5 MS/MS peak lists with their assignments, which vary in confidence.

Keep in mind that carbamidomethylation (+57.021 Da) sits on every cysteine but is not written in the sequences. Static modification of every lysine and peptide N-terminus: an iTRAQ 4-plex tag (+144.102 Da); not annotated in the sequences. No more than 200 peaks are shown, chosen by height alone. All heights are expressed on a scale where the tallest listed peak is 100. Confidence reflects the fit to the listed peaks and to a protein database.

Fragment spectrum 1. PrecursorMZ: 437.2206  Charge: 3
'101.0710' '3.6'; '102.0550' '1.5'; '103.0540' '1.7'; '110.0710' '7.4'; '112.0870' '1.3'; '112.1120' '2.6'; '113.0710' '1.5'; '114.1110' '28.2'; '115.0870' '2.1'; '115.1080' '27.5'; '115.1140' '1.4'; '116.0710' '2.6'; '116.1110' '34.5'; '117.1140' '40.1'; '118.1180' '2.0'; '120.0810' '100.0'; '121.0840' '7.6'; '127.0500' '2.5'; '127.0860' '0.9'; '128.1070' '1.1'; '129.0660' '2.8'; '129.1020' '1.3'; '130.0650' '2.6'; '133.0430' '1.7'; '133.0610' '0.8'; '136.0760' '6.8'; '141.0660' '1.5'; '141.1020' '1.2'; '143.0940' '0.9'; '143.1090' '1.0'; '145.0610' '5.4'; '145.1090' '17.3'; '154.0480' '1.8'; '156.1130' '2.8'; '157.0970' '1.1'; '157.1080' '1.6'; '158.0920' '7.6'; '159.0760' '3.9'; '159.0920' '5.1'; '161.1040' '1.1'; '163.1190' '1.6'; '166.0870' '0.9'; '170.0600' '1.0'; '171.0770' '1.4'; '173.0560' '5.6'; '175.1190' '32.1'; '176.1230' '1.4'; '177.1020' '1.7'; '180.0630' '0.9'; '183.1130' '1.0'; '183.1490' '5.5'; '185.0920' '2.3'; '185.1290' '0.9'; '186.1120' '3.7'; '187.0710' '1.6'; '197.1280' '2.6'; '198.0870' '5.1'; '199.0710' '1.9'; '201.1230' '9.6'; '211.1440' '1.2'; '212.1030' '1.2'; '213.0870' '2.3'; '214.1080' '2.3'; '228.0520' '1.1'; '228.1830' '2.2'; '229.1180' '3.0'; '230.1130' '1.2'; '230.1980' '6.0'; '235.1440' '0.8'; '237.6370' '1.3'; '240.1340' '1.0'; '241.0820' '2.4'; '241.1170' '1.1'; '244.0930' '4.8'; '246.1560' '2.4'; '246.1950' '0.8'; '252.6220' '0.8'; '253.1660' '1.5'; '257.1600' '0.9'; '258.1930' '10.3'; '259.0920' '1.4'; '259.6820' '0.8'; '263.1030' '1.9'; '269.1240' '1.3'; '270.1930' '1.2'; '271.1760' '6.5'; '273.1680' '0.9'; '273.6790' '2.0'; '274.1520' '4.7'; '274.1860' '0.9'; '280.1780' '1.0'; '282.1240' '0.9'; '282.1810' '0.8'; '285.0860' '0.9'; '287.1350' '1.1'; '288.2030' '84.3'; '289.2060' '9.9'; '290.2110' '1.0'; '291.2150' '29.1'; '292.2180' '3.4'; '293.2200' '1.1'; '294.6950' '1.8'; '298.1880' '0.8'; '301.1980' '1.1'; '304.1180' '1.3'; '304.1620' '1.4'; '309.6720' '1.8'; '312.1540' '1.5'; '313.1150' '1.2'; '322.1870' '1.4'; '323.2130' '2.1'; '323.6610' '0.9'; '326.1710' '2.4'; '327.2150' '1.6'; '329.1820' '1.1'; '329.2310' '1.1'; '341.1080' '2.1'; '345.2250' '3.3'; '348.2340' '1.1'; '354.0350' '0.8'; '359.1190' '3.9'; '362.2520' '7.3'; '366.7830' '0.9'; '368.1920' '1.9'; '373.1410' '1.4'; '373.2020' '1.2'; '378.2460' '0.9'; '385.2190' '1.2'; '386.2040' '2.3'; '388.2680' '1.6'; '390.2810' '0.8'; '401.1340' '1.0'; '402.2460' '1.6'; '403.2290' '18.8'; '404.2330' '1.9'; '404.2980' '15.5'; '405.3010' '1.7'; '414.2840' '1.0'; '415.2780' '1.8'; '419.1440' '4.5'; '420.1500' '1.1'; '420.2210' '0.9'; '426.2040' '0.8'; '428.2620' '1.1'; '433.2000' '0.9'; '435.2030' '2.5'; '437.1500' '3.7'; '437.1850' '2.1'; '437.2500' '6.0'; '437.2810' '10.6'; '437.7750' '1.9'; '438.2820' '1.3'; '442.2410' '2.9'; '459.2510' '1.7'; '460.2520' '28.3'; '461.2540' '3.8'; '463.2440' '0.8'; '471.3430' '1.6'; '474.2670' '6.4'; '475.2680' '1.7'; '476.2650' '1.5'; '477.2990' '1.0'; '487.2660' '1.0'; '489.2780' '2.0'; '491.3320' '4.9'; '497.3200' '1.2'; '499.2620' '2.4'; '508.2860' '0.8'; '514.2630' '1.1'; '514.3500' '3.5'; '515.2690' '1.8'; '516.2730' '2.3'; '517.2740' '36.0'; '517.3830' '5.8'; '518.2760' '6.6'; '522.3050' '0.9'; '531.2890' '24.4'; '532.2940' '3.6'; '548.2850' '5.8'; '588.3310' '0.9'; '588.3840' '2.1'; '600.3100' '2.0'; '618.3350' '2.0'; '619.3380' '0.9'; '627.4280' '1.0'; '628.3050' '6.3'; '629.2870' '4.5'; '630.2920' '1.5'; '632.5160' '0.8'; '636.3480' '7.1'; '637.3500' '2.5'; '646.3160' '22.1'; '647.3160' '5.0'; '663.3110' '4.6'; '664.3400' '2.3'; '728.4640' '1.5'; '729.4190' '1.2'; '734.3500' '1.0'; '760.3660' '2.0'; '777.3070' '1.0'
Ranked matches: not identified

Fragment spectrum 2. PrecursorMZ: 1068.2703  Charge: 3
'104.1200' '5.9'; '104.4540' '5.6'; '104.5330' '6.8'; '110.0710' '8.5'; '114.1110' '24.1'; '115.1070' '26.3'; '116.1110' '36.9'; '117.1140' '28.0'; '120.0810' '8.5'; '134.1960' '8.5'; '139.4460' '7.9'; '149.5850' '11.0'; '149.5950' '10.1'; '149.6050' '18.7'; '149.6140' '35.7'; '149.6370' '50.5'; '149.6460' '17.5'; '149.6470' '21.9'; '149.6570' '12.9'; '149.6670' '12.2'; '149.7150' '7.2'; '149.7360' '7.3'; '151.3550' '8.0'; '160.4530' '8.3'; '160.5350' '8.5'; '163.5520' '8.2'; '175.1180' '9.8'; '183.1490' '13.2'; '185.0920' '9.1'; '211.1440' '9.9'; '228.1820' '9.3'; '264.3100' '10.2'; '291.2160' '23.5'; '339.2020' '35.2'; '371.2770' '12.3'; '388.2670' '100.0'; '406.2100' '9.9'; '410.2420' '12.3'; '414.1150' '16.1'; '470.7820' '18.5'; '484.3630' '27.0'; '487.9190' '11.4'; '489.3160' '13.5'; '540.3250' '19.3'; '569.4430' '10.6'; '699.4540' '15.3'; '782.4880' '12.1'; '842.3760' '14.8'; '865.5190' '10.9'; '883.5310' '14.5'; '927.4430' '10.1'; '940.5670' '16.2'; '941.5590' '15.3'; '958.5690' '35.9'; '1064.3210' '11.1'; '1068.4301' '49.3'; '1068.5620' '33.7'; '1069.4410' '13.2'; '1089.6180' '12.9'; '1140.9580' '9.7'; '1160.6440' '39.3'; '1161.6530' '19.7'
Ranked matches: not identified

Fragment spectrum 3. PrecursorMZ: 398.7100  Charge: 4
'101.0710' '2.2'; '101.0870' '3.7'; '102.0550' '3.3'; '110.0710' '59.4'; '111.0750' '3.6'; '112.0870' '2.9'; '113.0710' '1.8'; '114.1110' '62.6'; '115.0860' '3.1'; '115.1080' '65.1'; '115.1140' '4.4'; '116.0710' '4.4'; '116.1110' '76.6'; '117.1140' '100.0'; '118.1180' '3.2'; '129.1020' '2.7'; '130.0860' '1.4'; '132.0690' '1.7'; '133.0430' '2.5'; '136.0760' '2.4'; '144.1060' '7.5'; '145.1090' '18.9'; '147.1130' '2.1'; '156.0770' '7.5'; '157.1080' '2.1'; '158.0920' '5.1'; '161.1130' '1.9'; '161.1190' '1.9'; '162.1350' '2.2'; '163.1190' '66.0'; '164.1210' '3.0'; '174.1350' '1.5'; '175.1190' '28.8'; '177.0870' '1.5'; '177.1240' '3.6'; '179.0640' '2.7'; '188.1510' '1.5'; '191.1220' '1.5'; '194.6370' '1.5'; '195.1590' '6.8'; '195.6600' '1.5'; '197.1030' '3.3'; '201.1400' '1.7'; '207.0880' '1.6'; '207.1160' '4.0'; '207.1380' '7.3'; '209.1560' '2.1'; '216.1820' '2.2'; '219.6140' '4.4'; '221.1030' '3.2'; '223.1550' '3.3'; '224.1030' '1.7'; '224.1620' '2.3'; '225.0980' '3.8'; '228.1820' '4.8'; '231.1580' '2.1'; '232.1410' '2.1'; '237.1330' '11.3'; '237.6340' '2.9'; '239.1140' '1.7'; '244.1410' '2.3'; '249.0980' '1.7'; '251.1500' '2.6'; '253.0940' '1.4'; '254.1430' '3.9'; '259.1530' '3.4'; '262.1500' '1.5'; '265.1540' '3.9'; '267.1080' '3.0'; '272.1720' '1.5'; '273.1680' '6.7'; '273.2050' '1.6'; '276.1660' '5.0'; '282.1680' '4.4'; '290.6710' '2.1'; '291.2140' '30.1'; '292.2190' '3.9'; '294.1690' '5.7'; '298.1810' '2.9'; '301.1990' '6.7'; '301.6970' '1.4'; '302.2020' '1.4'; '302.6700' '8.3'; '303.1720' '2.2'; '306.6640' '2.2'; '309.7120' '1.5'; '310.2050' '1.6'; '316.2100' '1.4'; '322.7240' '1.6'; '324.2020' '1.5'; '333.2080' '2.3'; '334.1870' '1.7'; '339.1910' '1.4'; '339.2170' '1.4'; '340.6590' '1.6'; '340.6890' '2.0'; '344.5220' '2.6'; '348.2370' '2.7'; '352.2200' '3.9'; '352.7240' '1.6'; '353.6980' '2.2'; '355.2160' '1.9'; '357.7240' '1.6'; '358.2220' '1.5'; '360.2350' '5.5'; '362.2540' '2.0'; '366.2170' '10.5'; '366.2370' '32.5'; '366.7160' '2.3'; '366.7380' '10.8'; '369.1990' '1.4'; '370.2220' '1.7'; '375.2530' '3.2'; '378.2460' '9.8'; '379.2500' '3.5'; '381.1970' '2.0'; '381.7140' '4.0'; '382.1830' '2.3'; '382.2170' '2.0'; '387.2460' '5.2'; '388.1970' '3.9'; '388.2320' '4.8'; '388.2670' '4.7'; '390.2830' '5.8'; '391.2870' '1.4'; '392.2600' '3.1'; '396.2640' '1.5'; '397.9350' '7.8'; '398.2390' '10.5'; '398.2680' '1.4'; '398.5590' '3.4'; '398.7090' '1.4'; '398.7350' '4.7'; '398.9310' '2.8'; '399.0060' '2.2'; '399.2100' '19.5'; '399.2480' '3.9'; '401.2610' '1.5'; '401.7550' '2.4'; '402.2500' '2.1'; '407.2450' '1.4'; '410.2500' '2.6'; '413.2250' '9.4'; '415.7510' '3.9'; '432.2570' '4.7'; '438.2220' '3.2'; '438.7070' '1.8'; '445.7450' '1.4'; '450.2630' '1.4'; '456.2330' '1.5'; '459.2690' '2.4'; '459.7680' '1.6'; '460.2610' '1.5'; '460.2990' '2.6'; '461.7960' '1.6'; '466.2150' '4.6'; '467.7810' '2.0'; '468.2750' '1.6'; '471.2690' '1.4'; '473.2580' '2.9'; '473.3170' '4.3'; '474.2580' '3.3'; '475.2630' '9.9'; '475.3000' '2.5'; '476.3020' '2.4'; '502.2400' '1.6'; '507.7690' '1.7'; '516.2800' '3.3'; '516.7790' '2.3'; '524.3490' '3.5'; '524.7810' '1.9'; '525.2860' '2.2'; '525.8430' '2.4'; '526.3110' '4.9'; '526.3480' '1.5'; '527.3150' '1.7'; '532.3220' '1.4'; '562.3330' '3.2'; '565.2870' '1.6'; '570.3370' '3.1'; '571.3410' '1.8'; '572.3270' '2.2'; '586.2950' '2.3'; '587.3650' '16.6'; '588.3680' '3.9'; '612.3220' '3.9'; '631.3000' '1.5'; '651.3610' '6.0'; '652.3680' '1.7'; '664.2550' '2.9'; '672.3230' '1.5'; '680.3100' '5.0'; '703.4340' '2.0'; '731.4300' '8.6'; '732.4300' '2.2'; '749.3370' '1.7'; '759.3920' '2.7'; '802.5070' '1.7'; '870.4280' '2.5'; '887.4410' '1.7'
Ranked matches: unidentified

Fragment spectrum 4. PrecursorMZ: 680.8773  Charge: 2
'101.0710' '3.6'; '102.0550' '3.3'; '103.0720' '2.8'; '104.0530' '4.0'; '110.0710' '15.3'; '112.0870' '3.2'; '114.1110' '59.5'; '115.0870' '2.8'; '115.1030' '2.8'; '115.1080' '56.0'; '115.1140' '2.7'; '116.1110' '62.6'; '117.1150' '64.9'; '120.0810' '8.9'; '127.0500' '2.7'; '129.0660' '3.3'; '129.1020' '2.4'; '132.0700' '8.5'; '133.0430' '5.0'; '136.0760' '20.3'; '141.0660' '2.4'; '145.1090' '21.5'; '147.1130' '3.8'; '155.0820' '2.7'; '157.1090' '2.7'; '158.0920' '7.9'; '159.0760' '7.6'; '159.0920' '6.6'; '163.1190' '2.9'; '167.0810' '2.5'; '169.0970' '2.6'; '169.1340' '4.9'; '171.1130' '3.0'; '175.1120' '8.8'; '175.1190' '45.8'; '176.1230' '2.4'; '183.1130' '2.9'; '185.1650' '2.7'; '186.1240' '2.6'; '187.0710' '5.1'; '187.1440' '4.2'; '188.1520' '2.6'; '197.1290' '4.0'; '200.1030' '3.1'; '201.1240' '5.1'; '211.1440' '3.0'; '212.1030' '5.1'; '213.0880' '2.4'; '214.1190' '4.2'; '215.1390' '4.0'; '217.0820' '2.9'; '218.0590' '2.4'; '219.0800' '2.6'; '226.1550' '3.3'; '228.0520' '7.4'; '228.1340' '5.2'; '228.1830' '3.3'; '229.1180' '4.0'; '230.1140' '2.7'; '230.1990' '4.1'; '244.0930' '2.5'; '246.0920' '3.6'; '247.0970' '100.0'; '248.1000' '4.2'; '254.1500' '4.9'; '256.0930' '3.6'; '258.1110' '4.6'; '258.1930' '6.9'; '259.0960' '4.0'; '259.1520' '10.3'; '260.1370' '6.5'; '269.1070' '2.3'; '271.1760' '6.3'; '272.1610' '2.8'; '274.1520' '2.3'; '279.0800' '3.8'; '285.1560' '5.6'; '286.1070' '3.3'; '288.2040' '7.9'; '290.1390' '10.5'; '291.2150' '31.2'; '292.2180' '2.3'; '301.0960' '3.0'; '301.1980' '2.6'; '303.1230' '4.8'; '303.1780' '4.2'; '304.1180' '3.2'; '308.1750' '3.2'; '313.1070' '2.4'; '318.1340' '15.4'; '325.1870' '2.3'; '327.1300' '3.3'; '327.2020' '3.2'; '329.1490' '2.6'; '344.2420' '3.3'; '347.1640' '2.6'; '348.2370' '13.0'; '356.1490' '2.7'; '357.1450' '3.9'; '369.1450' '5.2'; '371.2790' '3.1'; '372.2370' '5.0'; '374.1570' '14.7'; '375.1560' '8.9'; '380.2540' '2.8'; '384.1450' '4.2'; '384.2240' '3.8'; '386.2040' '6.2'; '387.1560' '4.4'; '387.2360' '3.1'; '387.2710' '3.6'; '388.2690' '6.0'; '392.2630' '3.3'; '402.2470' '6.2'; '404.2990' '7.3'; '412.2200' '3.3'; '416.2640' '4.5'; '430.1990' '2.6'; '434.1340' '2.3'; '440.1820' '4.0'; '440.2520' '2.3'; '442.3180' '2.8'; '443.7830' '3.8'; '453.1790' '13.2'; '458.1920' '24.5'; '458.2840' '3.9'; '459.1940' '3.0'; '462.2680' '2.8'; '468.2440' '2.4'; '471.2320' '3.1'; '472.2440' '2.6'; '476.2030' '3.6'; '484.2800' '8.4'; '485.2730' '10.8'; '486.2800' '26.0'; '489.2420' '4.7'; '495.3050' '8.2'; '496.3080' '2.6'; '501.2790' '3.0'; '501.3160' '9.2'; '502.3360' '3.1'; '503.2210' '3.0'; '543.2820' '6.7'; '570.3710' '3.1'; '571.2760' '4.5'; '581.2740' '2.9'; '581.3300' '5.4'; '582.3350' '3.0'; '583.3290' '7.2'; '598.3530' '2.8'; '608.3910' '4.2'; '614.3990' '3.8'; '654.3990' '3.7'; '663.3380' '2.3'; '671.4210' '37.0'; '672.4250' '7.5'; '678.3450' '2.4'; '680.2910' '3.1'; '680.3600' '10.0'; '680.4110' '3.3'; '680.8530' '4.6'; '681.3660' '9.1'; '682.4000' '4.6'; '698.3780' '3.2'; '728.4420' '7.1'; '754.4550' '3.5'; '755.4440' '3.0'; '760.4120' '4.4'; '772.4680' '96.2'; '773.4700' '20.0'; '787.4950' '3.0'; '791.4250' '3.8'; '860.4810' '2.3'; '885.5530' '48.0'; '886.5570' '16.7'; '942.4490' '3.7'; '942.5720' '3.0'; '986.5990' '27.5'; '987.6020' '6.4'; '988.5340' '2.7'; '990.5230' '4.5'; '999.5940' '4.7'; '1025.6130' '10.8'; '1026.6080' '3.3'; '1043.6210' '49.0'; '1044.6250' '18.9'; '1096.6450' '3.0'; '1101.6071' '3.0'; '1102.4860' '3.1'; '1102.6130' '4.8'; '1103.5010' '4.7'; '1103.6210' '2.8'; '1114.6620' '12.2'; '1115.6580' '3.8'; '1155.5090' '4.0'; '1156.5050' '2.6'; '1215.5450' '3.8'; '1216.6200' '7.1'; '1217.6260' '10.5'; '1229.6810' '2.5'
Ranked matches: unassigned

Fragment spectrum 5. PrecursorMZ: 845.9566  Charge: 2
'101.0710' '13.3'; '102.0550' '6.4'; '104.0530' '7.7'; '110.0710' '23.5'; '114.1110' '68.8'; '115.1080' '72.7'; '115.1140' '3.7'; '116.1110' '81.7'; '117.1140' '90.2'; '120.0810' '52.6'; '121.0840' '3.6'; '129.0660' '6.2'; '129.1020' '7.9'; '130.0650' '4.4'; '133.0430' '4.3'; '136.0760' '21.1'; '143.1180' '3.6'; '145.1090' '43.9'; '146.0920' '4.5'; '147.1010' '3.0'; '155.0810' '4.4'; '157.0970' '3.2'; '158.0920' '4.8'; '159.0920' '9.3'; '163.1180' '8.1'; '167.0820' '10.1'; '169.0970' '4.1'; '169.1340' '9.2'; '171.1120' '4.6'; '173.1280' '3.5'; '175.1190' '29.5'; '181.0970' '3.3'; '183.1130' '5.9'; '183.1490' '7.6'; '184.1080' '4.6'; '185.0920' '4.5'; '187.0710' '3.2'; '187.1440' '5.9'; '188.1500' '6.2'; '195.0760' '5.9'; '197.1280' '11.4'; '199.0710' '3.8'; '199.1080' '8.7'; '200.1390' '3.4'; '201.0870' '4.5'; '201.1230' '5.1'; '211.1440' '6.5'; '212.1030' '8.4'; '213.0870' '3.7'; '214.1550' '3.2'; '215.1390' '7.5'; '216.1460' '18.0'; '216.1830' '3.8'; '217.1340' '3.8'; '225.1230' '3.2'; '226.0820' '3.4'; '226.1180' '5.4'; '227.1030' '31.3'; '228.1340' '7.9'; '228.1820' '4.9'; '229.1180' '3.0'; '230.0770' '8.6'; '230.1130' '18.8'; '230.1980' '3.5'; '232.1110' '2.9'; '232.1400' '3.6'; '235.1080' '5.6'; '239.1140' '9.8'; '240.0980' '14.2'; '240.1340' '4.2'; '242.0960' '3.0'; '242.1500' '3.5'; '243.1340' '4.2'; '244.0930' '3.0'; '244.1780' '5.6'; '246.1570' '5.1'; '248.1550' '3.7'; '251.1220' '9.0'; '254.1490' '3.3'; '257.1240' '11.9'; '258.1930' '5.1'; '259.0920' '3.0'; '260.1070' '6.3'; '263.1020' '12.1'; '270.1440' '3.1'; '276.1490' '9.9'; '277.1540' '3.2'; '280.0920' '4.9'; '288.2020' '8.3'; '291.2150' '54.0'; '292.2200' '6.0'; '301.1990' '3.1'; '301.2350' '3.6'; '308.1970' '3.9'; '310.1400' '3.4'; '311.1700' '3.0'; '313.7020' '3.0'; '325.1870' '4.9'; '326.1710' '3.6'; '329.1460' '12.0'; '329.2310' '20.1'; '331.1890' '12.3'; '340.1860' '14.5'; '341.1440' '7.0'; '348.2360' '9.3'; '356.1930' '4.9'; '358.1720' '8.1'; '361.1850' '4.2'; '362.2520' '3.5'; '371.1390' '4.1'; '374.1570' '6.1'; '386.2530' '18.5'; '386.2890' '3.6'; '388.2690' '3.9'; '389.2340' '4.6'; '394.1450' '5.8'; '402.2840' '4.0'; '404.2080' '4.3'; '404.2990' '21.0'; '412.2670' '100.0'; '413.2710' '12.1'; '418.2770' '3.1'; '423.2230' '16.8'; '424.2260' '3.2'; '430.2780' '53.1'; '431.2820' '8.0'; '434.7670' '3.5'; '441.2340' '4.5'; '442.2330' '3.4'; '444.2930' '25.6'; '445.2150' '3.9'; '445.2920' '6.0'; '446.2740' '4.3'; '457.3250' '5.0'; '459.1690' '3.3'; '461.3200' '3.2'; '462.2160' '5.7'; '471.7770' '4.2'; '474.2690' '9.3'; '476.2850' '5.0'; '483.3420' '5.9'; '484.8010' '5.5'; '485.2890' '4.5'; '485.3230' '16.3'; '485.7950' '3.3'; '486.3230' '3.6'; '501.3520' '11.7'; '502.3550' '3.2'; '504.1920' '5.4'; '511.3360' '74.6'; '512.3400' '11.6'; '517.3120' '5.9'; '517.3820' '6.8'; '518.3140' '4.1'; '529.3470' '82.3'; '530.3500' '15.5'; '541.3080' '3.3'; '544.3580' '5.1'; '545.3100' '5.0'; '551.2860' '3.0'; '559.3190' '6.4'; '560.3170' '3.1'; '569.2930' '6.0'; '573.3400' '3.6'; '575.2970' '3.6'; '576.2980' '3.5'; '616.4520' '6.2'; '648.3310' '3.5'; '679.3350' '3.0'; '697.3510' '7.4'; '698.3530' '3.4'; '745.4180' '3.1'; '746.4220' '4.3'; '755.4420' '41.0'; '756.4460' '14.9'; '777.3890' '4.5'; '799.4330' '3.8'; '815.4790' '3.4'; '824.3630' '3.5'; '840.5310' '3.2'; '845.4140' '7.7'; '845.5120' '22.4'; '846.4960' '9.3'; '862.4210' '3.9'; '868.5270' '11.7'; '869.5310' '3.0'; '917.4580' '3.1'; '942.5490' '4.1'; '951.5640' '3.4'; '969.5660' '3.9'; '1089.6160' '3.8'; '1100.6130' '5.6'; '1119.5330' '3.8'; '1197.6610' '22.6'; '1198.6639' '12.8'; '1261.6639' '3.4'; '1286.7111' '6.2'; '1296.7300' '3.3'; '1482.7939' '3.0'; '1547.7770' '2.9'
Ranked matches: not identified

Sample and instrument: The sample analysed here came from Mus musculus. The sample: material: sperm; itraq mix: Cmtm4 knockout and wild type. The proteins were cleaved with trypsin. Instrument | Q Exactive.